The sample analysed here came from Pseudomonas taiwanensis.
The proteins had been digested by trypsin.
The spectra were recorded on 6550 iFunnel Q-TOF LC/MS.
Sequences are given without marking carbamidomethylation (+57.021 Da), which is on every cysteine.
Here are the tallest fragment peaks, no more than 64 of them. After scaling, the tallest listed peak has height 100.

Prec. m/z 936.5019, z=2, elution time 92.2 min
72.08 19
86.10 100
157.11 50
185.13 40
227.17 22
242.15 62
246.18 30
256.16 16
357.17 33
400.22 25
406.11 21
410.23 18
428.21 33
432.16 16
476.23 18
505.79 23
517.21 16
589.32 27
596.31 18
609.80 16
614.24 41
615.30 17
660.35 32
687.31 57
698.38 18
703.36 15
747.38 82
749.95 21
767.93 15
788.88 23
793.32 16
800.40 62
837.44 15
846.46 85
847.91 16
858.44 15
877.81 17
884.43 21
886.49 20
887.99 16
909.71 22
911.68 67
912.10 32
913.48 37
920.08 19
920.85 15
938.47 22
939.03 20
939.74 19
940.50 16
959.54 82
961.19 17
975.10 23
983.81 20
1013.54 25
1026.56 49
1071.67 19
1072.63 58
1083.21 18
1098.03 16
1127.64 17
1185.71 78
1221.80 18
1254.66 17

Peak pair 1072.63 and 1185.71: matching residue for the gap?
The residue mass of leucine or isoleucine (L/I) is 113.08, which matches the gap of 113.08.

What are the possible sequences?
1. ALGADCVLLIVSALDDVK: high

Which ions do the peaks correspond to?
246.18 → y2+
476.23 → y4+
589.32 → y5+
660.35 → y6+
747.38 → y7+
846.46 → y8+
959.54 → y9+
1072.63 → y10+
1185.71 → y11+
185.13 → b2+
242.15 → b3+
428.21 → b5+
687.31 → b7+
800.40 → b8+
913.48 → b9+
1026.56 → b10+
400.22 → a5+
357.17 → internal-LGAD
72.08 → immonium V
86.10 → immonium L/I

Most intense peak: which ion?
The peak at m/z 86.10 belongs to immonium L/I, i.e. the immonium ion of leucine or isoleucine.